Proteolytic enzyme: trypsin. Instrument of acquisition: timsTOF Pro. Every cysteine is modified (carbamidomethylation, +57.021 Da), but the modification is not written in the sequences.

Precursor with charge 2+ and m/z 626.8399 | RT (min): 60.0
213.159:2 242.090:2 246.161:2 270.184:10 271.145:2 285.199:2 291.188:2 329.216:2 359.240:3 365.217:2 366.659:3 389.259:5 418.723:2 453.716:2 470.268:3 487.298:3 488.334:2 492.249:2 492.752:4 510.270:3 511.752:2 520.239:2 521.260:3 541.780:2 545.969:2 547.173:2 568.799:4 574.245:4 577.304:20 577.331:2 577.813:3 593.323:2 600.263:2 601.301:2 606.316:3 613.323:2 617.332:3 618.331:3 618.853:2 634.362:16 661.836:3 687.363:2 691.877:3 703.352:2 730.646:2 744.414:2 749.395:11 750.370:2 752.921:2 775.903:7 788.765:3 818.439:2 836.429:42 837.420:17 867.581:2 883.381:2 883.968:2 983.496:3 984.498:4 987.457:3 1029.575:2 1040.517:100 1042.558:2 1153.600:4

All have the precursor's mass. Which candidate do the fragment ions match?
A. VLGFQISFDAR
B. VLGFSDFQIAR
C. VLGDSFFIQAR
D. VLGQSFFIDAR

Answer B: VLGFSDFQIAR.

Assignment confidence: confident
Assigned peaks: 213.16 is b(2) | 246.16 is y(2) | 270.18 is b(3) | 359.24 is y(3) | 418.72 is y(7)^2 | 470.27 is y(4)-17 | 487.30 is y(4) | 492.25 is y(8)^2 | 511.75 is y(9)-18^2 | 568.80 is y(10)-17^2 | 577.30 is y(10)^2 | 601.30 is b(6)-18 | 618.33 is parent-17^2 | 634.36 is y(5) | 749.40 is y(6) | 836.43 is y(7) | 983.50 is y(8) | 1040.52 is y(9) | 1153.60 is y(10)